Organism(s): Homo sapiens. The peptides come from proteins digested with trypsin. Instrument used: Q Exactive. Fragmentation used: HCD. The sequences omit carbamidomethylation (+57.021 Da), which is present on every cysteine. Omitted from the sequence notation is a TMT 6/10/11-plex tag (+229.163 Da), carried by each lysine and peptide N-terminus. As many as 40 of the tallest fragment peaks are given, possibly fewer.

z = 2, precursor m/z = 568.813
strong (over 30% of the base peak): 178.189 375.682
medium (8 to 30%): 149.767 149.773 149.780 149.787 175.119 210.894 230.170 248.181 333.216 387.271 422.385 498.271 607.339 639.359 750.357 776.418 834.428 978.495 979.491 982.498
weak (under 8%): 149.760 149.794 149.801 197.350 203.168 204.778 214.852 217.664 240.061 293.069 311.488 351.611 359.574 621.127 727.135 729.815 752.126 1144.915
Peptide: MHHDIVR
Confidence: fairly high
Mods: only the fixed ones | Calculated mass: 1135.6123 Da | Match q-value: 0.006 | Stretches of unproven order: H3-D4, I5-V6
Peak identities: 175.119 y1 | 387.271 y3 | 639.359 y5 | 776.418 y6 | 498.271 b2 | 750.357 b4 | 375.682 b4(2+) | 333.216 a1 | 607.339 a3 | 230.170 whole tag